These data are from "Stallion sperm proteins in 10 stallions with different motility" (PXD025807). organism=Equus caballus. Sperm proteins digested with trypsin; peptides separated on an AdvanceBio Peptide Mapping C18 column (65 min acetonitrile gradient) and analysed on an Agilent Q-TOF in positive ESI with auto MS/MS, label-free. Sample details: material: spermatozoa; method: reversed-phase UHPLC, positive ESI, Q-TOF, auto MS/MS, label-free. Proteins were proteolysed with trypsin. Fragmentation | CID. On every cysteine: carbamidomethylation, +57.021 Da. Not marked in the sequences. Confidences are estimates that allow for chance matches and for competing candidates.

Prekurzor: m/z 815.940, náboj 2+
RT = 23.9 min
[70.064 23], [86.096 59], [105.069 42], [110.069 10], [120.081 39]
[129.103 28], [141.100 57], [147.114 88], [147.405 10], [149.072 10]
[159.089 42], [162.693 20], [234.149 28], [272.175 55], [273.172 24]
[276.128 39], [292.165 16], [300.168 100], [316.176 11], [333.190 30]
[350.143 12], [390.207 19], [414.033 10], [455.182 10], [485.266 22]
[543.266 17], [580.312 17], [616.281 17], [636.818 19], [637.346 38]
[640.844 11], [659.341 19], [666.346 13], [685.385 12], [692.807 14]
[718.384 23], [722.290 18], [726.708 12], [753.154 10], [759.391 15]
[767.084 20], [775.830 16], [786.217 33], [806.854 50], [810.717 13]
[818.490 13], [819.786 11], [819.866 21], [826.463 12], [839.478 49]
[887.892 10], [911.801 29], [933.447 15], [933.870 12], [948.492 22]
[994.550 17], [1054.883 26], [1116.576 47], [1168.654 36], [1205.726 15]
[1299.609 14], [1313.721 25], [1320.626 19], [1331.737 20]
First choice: LWYTLDRPPVGWK, probability 99%
Mods: none | Chemical formula: C80H115N19O18 | Calculated monoisotopic mass: 1629.8667 Da | Bonds covered: 8 of 12 | Source protein: NADH-cytochrome b5 reductase (CYB5R2, F7DV24) | Order not fixed by the main ion series: T4-D6, P8-V10
Ions assigned:
300.168: b2
147.114: y1
86.096: imm(L/I)
272.175: a2
839.478: y7
159.089: imm(W)
1168.654: y10
333.190: y2
129.103: y1-H2O
1313.721: y11-H2O
70.064: imm(P)
948.492: b7
1331.737: y11
659.341: b5-H2O
390.207: y3
759.391: y12 2+
666.346: y11 2+
640.844: b11-H2O 2+